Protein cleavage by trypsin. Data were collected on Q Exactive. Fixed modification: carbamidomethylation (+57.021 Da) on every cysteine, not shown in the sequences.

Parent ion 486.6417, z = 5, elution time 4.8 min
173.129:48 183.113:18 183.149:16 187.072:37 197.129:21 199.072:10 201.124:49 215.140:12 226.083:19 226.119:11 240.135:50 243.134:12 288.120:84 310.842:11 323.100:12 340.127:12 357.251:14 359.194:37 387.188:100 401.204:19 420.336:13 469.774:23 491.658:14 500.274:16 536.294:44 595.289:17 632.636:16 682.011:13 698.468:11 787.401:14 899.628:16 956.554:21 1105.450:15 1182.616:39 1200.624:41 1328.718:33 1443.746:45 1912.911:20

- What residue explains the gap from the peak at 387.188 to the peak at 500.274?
  The peaks are 113.086 apart, matching leucine or isoleucine (L/I) with residue mass 113.084.

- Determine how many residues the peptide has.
  21 residues.

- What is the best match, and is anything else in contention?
  VTGEIENNEDKEDEEGRKPIK
Probability: 99%
Alternatives: none found

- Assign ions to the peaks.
  a2 at 173.13, b2-18 at 183.11, internal GE at 187.07, b2 at 201.12, internal EI-28 at 215.14, b3-18 at 240.14, internal EI at 243.13, internal TGE at 288.12, y3 at 357.25, a4 at 359.19, b4 at 387.19, internal TGEI at 401.20, y8-18^2 at 469.77, b5 at 500.27, y9^2 at 536.29, y6 at 698.47, y8 at 956.55, y10-18 at 1182.62, y10 at 1200.62, y11 at 1328.72, y12 at 1443.75

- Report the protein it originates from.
  60S ribosomal protein L5, putative (PF3D7_1424100, Q8ILL3), residues 125 to 145.

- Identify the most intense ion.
  That's b4 at m/z 387.188, in other words the first 4 residues (VTGE), charge 1+.